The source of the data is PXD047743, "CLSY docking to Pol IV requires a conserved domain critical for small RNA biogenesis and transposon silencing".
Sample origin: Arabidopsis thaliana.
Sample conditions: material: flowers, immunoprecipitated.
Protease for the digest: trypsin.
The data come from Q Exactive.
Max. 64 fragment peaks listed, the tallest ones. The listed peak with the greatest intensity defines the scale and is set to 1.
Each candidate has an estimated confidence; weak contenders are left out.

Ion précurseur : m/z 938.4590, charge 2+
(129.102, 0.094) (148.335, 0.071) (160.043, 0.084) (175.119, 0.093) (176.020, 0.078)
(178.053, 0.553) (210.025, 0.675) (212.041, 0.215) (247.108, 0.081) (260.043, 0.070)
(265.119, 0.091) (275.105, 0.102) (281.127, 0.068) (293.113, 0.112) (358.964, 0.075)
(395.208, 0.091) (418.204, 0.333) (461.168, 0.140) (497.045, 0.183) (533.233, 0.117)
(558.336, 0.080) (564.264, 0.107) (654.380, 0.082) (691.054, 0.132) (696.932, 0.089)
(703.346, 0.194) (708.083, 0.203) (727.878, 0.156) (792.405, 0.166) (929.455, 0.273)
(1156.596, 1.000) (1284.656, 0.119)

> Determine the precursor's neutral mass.
The m/z less the proton mass (1.00728), all multiplied by 2, is 1874.903 Da.

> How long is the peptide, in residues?
17 amino acid residues.

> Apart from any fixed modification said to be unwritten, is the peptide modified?
No, none to report.

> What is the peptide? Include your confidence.
EYEGLQPDKIAVDGGER
Est. probability: 0.99
Competing matches: n/a

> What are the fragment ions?
y11 (1156.596), y4 (418.204), prec-18^2 (929.455), y15^2 (792.405), y14^2 (727.878), b4-18 (461.168), y12 (1284.656), y5 (533.233), b2 (293.113), b2-18 (275.105), y1 (175.119), a2 (265.119)

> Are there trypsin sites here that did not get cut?
1, after K9.

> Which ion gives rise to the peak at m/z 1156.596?
The ion y11 gives the peak at m/z 1156.596; it corresponds to the last 11 residues (PDKIAVDGGER), charge 1+.

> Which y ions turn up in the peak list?
y1, y4, y5, y11, y12, y14 and y15.